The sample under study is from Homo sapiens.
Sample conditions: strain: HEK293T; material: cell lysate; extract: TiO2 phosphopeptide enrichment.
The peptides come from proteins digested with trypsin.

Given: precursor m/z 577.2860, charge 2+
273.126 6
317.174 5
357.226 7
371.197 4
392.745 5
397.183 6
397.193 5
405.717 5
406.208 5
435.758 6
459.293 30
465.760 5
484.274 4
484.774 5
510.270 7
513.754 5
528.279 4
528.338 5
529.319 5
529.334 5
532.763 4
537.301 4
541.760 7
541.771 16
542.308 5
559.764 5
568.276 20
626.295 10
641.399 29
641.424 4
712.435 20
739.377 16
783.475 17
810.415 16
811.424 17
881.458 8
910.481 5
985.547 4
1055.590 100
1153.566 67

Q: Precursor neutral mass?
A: 1152.557 Da, where the mass equals 2 times (m/z − 1.00728).

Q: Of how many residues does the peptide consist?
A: The peptide has 12 residues.

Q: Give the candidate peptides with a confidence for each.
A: AGGSAALS[Phospho]PSKK, 98%

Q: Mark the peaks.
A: 397.183 -> b6-H2O, 397.193 -> y7-NH3++, 405.717 -> y7++, 435.758 -> y9-H3PO4++, 459.293 -> y4, 510.270 -> b7-H2O, 528.279 -> b7, 532.763 -> y11-H2O++, 541.760 -> y11++, 568.276 -> p-H2O++, 626.295 -> y5, 641.399 -> y6-H3PO4, 712.435 -> y7-H3PO4, 739.377 -> y6, 783.475 -> y8-H3PO4, 810.415 -> y7, 881.458 -> y8, 1153.566 -> p

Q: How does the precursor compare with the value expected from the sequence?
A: The expected m/z is 577.2843, making the error +3.0 ppm.

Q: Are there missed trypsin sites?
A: Cleavage was missed after K11, for a total of 1.

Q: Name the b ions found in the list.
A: b7.